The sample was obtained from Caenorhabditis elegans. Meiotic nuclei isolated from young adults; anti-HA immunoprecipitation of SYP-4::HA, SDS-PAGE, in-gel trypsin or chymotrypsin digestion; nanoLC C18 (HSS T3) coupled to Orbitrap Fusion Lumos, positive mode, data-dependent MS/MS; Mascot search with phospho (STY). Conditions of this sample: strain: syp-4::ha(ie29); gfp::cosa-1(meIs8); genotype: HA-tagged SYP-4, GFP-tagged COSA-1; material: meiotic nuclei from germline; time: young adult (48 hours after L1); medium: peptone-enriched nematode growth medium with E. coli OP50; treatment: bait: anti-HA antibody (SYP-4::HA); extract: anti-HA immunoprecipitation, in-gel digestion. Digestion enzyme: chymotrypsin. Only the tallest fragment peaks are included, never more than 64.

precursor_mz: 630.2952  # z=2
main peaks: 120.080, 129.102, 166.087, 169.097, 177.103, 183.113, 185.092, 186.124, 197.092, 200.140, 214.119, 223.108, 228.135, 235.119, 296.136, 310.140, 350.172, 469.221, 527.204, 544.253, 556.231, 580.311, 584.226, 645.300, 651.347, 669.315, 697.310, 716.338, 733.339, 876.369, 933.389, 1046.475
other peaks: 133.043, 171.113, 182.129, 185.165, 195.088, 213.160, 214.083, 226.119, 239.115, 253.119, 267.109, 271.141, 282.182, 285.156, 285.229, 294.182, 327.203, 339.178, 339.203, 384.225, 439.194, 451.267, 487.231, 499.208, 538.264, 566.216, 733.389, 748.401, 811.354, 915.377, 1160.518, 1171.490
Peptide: VNLGC[Carbamidomethyl]ATGHPSF (firm, 99%)
Formula: C54H82N16O17S
Calculated mass: 1258.5765 Da
Mass error: -0.5 ppm
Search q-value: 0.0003
Protein's organism: Caenorhabditis elegans
Neutral mass: 1258.576 Da
Peak identities:
ion	m/z
imm F	120.080
imm C(cam)	133.043
y1	166.087
internal LG	171.113
internal PS	185.092
a2	186.124
internal GH	195.088
b2-17	197.092
internal NL-28	200.140
b2	214.119
internal NL	228.135
internal HP	235.119
y2	253.119
internal NLG	285.156
internal TGH	296.136
b3	327.203
y3	350.172
b4	384.225
y4-18	469.221
y4	487.231
b5	544.253
y6	645.300
b7	716.338
y8	876.369
y9-18	915.377
y9	933.389
y10	1046.475
y11	1160.518